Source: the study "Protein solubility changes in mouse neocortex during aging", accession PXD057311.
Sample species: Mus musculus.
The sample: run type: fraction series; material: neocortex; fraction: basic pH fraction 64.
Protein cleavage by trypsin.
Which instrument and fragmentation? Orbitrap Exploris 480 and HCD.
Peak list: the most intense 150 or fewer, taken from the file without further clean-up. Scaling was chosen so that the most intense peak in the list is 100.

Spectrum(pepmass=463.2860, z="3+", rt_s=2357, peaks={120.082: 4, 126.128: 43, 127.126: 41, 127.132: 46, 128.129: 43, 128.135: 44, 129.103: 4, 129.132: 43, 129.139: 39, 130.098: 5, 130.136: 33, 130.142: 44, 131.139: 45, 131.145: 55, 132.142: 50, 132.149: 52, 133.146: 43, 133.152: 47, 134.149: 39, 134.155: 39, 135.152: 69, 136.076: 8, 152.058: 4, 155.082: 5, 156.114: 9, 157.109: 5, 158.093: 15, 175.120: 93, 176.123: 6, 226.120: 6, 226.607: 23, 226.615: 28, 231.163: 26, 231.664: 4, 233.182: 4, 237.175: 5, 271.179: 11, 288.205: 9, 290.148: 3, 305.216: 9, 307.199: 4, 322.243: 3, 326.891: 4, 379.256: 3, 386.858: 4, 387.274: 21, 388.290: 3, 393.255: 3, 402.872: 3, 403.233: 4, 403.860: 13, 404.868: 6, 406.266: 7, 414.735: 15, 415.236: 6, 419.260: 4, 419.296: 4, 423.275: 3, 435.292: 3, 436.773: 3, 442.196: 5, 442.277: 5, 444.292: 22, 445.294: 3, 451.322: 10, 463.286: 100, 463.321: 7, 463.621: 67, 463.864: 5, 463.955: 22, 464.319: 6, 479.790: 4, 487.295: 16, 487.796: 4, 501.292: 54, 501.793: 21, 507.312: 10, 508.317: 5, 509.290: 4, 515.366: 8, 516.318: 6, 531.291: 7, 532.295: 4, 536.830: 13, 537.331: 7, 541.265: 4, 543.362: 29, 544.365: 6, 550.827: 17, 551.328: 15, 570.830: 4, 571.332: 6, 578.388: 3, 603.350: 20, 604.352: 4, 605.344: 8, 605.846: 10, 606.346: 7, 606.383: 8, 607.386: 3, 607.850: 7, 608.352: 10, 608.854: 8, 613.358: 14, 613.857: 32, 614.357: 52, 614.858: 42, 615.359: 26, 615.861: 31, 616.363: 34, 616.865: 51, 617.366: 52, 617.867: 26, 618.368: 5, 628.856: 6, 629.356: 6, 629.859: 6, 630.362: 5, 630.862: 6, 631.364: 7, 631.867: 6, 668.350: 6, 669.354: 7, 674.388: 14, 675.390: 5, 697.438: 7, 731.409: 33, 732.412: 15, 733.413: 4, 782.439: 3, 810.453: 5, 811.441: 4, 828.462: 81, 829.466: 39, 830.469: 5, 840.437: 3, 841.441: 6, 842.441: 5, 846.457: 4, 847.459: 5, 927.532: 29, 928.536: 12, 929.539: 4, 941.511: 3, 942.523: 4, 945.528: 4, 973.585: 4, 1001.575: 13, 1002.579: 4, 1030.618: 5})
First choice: (tmtpro)-RVPGASEVIR - confident
Chemical formula: C54[13C]7H107N17[15N]2O17 | Precursor mass error: +6.8 ppm | Share of listed intensity explained: 67% | Cleavages seen: 9 of 9 | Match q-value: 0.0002 | Precursor neutral mass: 1386.836 Da | Order taken from the database: none
Fragment assignments: 126.128 reporter ion, 127.126 reporter ion, 127.132 reporter ion, 128.129 reporter ion, 128.135 reporter ion, 129.132 reporter ion, 129.139 reporter ion, 130.136 reporter ion, 130.142 reporter ion, 131.139 reporter ion, 131.145 reporter ion, 132.142 reporter ion, 132.149 reporter ion, 133.146 reporter ion, 133.152 reporter ion, 134.149 reporter ion, 134.155 reporter ion, 135.152 reporter ion, 155.082 int. PG, 157.109 y1-H2O+, 158.093 y1-NH3+, 175.120 y1+, 176.123 y1+ iso1, 226.120 int. PGA, 231.163 b1++, 231.664 b1++ iso1, 271.179 y2-NH3+, 288.205 y2+, 305.216 cleaved tag, 387.274 y3+, 393.255 b5++, 414.735 y8++, 415.236 y8++ iso1, 436.773 b6++, 442.196 int. PGASE, 463.286 prec+++, 463.621 prec+++ iso1, 463.955 prec+++ iso2, 501.292 b7++, 501.793 b7++ iso1, 516.318 y4+, 541.265 int. PGASEV, 543.362 b2-NH3+, 544.365 b2-NH3+ iso1, 550.827 b8++, 551.328 b8++ iso1, 603.350 y5+, 604.352 y5+ iso1, 674.388 y6+, 675.390 y6+ iso1, 697.438 b4-NH3+, 731.409 y7+, 732.412 y7+ iso1, 733.413 y7+ iso2, 810.453 y8-H2O+, 811.441 y8-NH3+, 828.462 y8+, 829.466 y8+ iso1, 830.469 y8+ iso2, 927.532 y9+, 928.536 y9+ iso1, 929.539 y9+ iso2, 973.585 a7+, 1001.575 b7+, 1002.579 b7+ iso1